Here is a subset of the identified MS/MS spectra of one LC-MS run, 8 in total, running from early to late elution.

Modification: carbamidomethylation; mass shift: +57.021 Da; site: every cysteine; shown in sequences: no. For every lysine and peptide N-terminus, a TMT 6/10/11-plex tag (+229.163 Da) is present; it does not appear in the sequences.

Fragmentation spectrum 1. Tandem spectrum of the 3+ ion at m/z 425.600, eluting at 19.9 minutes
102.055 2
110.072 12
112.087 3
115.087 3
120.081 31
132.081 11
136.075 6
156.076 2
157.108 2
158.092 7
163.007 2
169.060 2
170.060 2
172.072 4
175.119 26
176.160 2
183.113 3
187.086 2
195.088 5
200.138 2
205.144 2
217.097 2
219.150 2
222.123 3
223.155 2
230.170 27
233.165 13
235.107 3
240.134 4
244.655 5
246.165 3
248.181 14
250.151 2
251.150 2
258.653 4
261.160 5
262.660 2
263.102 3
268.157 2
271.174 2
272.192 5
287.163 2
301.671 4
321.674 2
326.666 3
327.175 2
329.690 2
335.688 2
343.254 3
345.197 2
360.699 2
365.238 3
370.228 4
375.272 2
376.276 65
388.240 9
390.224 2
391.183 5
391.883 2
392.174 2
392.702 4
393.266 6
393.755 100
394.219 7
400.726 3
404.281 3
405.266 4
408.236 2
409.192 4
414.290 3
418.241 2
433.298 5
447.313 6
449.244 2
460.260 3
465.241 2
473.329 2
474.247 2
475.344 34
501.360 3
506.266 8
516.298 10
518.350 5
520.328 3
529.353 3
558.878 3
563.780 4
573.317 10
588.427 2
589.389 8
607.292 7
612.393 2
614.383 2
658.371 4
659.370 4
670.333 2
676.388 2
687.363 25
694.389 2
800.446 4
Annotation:
mz,ion
376.28,y1 +K
475.34,y2 +V
588.43,y3 +L
388.24,b2 +GT
516.30,b3 +Q
573.32,b4 +G
687.36,b5 +N
800.45,b6 +L
370.23,b2-H2O
670.33,b5-NH3
659.37,a5
230.17,intact tag
Possible sequences:
  GTQGNLVK, probability 0.99
Chemical formula: C50[13C]8H101N13[15N]2O16; Theoretical neutral mass: 1273.7760 Da; Share of listed intensity explained: 30%; Protein match: Adenylate kinase (adk, A0A6P1ZIH6); Protein positions: 14-21; Residues whose order the peaks leave open: G1-T2

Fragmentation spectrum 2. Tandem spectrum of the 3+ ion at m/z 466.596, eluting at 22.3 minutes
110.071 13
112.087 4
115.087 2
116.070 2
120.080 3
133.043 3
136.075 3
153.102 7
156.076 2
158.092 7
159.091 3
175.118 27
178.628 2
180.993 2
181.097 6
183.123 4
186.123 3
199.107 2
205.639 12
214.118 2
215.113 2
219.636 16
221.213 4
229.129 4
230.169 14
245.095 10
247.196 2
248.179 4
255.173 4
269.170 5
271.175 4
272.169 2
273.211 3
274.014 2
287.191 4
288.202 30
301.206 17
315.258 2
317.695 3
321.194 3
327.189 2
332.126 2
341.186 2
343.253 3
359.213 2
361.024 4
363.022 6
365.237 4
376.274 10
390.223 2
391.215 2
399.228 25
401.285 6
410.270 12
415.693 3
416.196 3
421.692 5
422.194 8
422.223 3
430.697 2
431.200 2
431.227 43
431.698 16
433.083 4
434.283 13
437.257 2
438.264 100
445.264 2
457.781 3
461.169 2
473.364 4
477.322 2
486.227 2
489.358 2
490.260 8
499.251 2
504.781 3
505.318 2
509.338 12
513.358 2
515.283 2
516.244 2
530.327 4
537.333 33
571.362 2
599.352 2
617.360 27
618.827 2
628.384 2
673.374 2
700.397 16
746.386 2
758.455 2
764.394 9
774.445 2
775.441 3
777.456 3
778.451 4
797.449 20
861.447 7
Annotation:
mz,ion
175.12,y1 +R
288.20,y2 +L
401.29,y3 +I
530.33,y4 +E
617.36,y5 +S
764.39,y6 +M[+15.9949]
861.45,y7 +P
431.23,y7++
301.21,b1 +A
438.26,b2 +H
219.64,b2++
537.33,b3 +V
269.17,b3++
317.70,b4++ +P
391.22,b5++ +M[+15.9949]
499.25,b7++ +SE
158.09,y1-NH3
271.18,y2-NH3
599.35,y5-H2O
700.40,y6-CH4SO
746.39,y6-H2O
797.45,y7-CH4SO
399.23,y7-CH4SO++
422.22,y7-H2O++
273.21,a1
410.27,a2
509.34,a3
445.26,precursor-CH4SO+++
245.10,int. PM[+15.9949]
332.13,int. PM[+15.9949]S
461.17,int. PM[+15.9949]SE
110.07,imm. H
112.09,imm. R-NH3
230.17,intact tag
Possible sequences:
  AHVPM[+15.9949]SEILR, probability 0.99
Chemical formula: C58[13C]4H105N16[15N]O17S; Theoretical neutral mass: 1396.7700 Da; Share of listed intensity explained: 68%; Protein match: Elongation factor G (fusA, A0A6P1ZPD8); Protein positions: 635-644; Residues whose order the peaks leave open: none

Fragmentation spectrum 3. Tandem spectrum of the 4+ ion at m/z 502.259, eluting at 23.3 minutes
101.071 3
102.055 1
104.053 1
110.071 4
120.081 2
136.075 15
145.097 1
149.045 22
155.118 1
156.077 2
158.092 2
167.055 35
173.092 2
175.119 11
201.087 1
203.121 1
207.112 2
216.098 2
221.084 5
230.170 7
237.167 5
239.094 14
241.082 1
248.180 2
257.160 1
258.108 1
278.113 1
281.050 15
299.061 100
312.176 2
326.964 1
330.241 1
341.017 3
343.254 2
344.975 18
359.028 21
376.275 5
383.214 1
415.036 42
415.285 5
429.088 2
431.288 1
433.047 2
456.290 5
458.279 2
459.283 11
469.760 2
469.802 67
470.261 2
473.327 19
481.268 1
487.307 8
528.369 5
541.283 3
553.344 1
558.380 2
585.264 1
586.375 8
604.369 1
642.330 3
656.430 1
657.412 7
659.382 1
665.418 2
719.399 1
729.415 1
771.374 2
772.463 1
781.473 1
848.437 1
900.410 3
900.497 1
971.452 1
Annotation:
mz,ion
175.12,y1 +R
312.18,y2 +H
383.21,y3 +A
541.28,y5 +GT
642.33,y6 +T
771.37,y7 +E
900.41,y8 +E
971.45,y9 +A
343.25,b1 +L
487.31,b3 +SG
586.38,b4 +V
657.41,b5 +A
158.09,y1-NH3
585.26,y11-NH3++
558.38,a4
102.06,imm. E
110.07,imm. H
136.08,imm. Y
230.17,intact tag
Possible sequences:
  LSGVAYNTAEETGTAHR, probability 0.90
Chemical formula: C82[13C]4H137N24[15N]O30; Theoretical neutral mass: 2005.0068 Da; Share of listed intensity explained: 15%; Protein match: Alanine--tRNA ligase (alaS, A0ABX6NMT4); Protein positions: 263-279; Residues whose order the peaks leave open: S2-G3, Y6-T8, G13-T14

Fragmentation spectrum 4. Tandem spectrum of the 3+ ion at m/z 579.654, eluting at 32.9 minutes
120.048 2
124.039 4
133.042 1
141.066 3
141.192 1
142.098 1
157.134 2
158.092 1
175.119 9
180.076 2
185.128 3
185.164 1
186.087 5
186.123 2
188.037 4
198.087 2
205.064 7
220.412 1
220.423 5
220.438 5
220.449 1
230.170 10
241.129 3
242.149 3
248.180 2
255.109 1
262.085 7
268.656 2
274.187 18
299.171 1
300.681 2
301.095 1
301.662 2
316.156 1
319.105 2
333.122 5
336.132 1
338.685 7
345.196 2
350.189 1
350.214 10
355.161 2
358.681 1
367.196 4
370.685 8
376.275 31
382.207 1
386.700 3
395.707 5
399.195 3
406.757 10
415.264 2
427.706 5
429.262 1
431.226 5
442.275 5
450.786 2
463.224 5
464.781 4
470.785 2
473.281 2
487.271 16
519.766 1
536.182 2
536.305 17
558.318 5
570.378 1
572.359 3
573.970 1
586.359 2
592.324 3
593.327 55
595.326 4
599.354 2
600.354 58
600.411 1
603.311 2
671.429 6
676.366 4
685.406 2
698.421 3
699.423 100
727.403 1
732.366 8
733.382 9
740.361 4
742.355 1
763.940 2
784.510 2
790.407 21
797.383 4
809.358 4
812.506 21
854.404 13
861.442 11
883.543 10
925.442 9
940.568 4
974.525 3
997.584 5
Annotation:
mz,ion
376.28,y1 +K
536.31,y2 +C
268.66,y2++
593.33,y3 +G
740.36,y4 +M[+15.9949]
370.69,y4++
797.38,y5 +G
399.20,y5++
854.40,y6 +G
427.71,y6++
925.44,y7 +A
463.22,y7++
519.77,y8++ +I
487.27,b3 +GAE
600.35,b4 +L
699.42,b5 +V
812.51,b6 +I
883.54,b7 +A
940.57,b8 +G
997.58,b9 +G
676.37,y4-CH4SO
338.69,y4-CH4SO++
733.38,y5-CH4SO
367.20,y5-CH4SO++
790.41,y6-CH4SO
395.71,y6-CH4SO++
861.44,y7-CH4SO
431.23,y7-CH4SO++
974.53,y8-CH4SO
572.36,a4
671.43,a5
784.51,a6
558.32,precursor-CH4SO+++
573.97,precursor-NH3+++
157.13,int. IA-CO
185.13,int. IA
186.09,int. AGG
205.06,int. GM[+15.9949]
242.15,int. IAG
262.09,int. GGM[+15.9949]
299.17,int. IAGG
319.11,int. GGM[+15.9949]G
333.12,int. AGGM[+15.9949]
133.04,imm. C(cam)
230.17,intact tag
Possible sequences:
  GAELVIAGGM[+15.9949]GCK, probability 0.99
Chemical formula: C68[13C]8H131N17[15N]2O22S2; Theoretical neutral mass: 1735.9367 Da; Share of listed intensity explained: 76%; Protein match: Iron-sulfur cluster carrier protein (DQK91_17290, A0A6P1ZEL3); Protein positions: 358-370; Residues whose order the peaks leave open: G1-E3

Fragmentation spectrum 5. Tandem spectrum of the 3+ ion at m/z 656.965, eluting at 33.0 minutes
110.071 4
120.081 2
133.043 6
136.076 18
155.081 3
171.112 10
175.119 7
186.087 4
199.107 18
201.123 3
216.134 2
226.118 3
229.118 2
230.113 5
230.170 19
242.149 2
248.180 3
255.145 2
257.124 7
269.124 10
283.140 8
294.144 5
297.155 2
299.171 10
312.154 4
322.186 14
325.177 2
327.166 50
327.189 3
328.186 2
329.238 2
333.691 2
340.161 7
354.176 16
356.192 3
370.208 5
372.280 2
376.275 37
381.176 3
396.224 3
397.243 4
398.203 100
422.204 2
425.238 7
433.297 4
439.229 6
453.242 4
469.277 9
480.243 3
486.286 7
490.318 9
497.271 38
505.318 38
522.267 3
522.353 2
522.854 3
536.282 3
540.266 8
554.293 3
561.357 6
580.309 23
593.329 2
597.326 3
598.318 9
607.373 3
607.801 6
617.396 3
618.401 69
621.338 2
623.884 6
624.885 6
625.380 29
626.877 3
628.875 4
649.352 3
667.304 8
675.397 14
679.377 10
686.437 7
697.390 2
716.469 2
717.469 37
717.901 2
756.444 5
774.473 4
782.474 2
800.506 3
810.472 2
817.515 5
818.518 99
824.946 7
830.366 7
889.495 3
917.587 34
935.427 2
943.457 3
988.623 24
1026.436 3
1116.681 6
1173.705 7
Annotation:
mz,ion
175.12,y1 +R
226.12,y3++ +FE
667.30,y5 +SE
830.37,y6 +Y
943.46,y7 +L
486.29,b2 +QQ
649.35,b3 +Y
1026.44,b6 +CGC
120.08,imm. F
133.04,imm. C(cam)
136.08,imm. Y
230.17,intact tag
Possible sequences:
  QQYCGCLYSEFER, probability 0.90
Chemical formula: C82[13C]4H126N21[15N]O27S2; Theoretical neutral mass: 1967.8709 Da; Share of listed intensity explained: 8%; Protein match: Epoxyqueuosine reductase QueH (queH, A0A6P1ZIF3); Protein positions: 164-176; Residues whose order the peaks leave open: Q1-Q2, C4-C6, S9-E10, F11-E12

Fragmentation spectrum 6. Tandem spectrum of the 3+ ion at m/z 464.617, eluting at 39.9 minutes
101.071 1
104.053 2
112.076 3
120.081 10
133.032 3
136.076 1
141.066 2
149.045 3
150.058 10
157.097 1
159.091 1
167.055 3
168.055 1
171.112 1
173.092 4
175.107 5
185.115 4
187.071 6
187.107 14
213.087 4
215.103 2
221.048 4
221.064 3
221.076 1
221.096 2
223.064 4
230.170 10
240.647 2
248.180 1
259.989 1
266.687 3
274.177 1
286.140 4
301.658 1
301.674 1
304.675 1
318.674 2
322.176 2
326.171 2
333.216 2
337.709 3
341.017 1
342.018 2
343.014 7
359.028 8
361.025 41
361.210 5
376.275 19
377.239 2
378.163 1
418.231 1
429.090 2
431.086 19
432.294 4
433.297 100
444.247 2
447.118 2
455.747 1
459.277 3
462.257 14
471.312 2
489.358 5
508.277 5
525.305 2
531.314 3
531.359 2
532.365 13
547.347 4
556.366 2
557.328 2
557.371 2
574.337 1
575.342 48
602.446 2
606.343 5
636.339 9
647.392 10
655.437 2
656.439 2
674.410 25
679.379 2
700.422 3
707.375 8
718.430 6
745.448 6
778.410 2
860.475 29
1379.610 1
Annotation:
mz,ion
376.28,y1 +K
433.30,y2 +G
532.37,y3 +V
266.69,y3++
647.39,y4 +D
718.43,y5 +A
361.21,b1 +M
462.26,b2 +T
575.34,b3 +L
674.41,b4 +V
745.45,b5 +A
860.48,b6 +D
700.42,y5-H2O
444.25,b2-H2O
557.33,b3-H2O
333.22,a1
547.35,a3
157.10,int. VG
171.11,int. VA
187.07,int. AD
187.11,int. DV-CO
215.10,int. DV
286.14,int. VAD
104.05,imm. M
230.17,intact tag
Possible sequences:
  MTLVADVGK, probability 0.99
Chemical formula: C56[13C]8H112N12[15N]2O17S; Theoretical neutral mass: 1390.8260 Da; Share of listed intensity explained: 58%; Residues whose order the peaks leave open: none

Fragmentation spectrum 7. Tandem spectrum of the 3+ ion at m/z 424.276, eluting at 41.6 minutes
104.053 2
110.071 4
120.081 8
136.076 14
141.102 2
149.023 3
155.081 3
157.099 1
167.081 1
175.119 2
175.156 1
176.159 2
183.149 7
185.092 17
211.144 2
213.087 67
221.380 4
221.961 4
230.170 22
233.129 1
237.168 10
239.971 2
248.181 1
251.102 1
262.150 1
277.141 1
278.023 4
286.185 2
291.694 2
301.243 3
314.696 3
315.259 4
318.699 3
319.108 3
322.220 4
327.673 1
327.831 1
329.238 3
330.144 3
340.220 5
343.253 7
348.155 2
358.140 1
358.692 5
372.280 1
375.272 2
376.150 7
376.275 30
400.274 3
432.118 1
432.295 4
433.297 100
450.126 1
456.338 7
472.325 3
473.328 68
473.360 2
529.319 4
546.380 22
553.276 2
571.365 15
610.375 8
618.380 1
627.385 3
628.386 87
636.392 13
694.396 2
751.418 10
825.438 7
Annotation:
mz,ion
376.28,y1 +K
433.30,y2 +G
546.38,y3 +L
322.22,y4++ +P
343.25,b1 +I
456.34,b2 +L
571.37,b3 +D
628.39,b4 +G
610.38,b4-H2O
315.26,a1
155.08,int. GP
183.15,int. PL-CO
211.14,int. PL
230.17,intact tag
Possible sequences:
  ILDGPLGK, probability 0.99
Chemical formula: C53[13C]8H105N11[15N]2O15; Theoretical neutral mass: 1269.8062 Da; Share of listed intensity explained: 49%; Residues whose order the peaks leave open: none

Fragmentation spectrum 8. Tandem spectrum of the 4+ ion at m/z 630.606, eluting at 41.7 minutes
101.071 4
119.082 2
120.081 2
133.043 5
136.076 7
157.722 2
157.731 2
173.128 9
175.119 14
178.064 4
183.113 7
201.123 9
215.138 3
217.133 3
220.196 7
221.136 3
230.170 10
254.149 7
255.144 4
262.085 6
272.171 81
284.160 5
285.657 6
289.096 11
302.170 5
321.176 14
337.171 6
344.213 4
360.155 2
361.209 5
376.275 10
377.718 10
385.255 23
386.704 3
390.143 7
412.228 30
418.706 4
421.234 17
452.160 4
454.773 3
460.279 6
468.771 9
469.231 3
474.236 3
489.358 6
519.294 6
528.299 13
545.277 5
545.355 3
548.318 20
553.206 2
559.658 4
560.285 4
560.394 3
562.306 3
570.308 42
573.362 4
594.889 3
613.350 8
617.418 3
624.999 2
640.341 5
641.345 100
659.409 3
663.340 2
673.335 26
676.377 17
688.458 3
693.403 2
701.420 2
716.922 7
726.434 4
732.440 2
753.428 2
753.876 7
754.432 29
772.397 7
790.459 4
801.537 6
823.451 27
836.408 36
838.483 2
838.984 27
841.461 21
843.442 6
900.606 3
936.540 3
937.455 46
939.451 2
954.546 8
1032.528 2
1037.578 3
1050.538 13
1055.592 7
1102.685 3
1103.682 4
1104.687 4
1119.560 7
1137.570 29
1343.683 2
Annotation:
mz,ion
376.28,y1 +K
489.36,y2 +L
617.42,y3 +Q
732.44,y4 +D
545.36,y5++ +K
594.89,y6++ +V
659.41,y7++ +E
716.92,y8++ +D
790.46,y9++ +F
838.98,y10++ +P
559.66,y10+++
474.24,b2 +ED
545.28,b3 +A
673.34,b4 +Q
772.40,b5 +V
843.44,b6 +A
101.07,imm. Q
120.08,imm. F
230.17,intact tag
Possible sequences:
  EDAQVAPFDEVKDQLK, probability 0.90
Chemical formula: C104[13C]12H186N23[15N]3O35; Theoretical neutral mass: 2518.3888 Da; Share of listed intensity explained: 13%; Protein match: Periplasmic chaperone PpiD (DQK91_00200, A0A6P1ZM27); Protein positions: 368-383; Residues whose order the peaks leave open: E1-D2
Likely co-fragmented peptide: MVIQALK (2+, m/z 630.91): b2 460.28, y3 560.39, b3 573.36, y4 688.46, b4 701.42, y5 801.54, y6 900.61

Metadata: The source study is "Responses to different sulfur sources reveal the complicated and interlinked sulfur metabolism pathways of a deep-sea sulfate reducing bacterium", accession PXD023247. The sample was taken from Oceanidesulfovibrio marinus. Protease for the digest: trypsin. MS instrument: Q Exactive Plus | fragmentation: HCD.